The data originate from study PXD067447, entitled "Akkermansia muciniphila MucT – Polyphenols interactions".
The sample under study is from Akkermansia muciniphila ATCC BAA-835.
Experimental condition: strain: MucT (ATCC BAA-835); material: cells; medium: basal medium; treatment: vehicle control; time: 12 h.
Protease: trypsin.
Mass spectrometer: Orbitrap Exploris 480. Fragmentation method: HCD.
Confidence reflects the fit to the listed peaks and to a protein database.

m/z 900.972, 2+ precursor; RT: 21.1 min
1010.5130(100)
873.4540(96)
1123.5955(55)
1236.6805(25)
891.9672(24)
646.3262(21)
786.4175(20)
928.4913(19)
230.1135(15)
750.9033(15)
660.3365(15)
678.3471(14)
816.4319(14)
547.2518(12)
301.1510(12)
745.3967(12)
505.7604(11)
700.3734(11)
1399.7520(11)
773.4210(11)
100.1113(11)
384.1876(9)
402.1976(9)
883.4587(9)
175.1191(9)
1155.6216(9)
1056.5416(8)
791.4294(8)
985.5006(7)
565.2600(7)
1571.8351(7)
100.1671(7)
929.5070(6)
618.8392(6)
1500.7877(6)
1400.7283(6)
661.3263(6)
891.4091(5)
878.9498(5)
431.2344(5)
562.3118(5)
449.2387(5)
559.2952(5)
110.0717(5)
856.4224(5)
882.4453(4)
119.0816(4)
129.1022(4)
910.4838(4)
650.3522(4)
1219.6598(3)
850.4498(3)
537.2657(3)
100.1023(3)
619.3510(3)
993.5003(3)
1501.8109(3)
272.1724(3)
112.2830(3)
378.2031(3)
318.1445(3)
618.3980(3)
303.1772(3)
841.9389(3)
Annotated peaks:
| m/z | ion |
|---|---|
| 175.12 | y(1) +R |
| 303.18 | y(2) +Q |
| 431.23 | y(3) +Q |
| 559.30 | y(4) +Q |
| 646.33 | y(5) +S |
| 745.40 | y(6) +V |
| 816.43 | y(7) +A |
| 873.45 | y(8) +G |
| 1010.51 | y(9) +H |
| 505.76 | y(9)^2 |
| 1123.60 | y(10) +L |
| 1236.68 | y(11) +L |
| 618.84 | y(11)^2 |
| 1399.75 | y(12) +Y |
| 700.37 | y(12)^2 |
| 1500.79 | y(13) +T |
| 750.90 | y(13)^2 |
| 1571.84 | y(14) +A |
| 786.42 | y(14)^2 |
| 850.45 | y(15)^2 +Q |
| 230.11 | b(2) +TQ |
| 301.15 | b(3) +A |
| 402.20 | b(4) +T |
| 565.26 | b(5) +Y |
| 678.35 | b(6) +L |
| 791.43 | b(7) +L |
| 928.49 | b(8) +H |
| 985.50 | b(9) +G |
| 1056.54 | b(10) +A |
| 1155.62 | b(11) +V |
| 856.42 | y(8)-NH3 |
| 993.50 | y(9)-NH3 |
| 1219.66 | y(11)-NH3 |
| 841.94 | y(15)-NH3^2 |
| 384.19 | b(4)-H2O |
| 547.25 | b(5)-H2O |
| 660.34 | b(6)-H2O |
| 661.33 | b(6)-NH3 |
| 773.42 | b(7)-H2O |
| 910.48 | b(8)-H2O |
| 537.27 | a(5) |
| 650.35 | a(6) |
| 891.97 | prec-H2O^2 |
| 378.20 | TYL internal |
| 449.24 | ATYL internal |
| 110.07 | Imm-H |
Likeliest peptide: TQATYLLHGAVSQQQR [0.99]
Mods: none
Share of listed intensity explained: 88%
Bond coverage: 15 of 15
From protein: Uncharacterized protein (Amuc_0743, B2UQ44)
Neutral mass: 1799.929 Da